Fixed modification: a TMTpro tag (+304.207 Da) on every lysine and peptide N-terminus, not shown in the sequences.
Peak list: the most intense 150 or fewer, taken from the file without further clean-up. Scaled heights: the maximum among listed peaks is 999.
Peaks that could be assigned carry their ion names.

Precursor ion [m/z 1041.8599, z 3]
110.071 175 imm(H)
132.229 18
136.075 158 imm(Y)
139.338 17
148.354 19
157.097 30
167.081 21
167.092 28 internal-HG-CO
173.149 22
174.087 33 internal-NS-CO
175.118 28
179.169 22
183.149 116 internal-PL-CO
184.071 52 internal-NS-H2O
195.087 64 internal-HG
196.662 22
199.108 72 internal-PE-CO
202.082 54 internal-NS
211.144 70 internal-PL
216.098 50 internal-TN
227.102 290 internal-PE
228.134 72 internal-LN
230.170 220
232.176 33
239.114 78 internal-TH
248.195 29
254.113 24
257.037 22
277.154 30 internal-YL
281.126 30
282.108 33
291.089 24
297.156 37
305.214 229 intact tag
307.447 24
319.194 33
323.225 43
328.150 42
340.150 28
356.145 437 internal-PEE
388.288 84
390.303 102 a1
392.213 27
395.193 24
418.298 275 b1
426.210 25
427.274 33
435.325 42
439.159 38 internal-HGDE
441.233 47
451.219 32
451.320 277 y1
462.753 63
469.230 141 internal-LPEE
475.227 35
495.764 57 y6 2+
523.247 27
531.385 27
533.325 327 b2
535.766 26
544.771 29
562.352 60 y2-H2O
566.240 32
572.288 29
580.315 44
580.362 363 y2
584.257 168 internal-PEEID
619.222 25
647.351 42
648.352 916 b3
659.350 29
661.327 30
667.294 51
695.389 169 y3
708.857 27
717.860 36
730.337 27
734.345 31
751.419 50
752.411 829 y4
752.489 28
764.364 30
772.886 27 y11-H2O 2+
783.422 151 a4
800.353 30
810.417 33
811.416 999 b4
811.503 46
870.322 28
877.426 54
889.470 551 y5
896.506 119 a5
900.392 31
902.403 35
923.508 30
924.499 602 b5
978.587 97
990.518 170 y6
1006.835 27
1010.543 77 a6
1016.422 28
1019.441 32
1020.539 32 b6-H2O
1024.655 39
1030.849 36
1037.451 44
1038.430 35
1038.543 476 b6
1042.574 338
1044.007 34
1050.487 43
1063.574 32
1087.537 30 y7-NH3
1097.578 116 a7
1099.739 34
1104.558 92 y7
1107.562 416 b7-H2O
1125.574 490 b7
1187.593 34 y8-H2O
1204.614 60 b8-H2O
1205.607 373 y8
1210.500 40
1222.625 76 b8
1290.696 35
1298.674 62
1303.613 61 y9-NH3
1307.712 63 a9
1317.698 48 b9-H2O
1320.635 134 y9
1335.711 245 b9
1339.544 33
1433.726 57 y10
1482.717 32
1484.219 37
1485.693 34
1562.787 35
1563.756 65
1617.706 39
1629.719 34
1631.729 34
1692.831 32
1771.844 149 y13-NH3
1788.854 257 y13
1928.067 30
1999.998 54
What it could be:
#1 LDDYLNSPLPEEIDTNTHGDEK (very high, 99%)
Mods: only the fixed ones | Calculated monoisotopic mass: 3122.5541 Da | Share of listed intensity explained: 77% | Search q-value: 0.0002 | Protein's organism: Mus musculus | Neutral mass: 3122.558 Da

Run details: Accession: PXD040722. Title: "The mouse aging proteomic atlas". The origin of the sample is Mus musculus. Recorded for this sample: strain: C57BL/6J; genotype: wild type; mixed in run: ages 6, 15, 24 and 30 months. The proteins had been digested by trypsin. The peptides were measured on Orbitrap Fusion Lumos.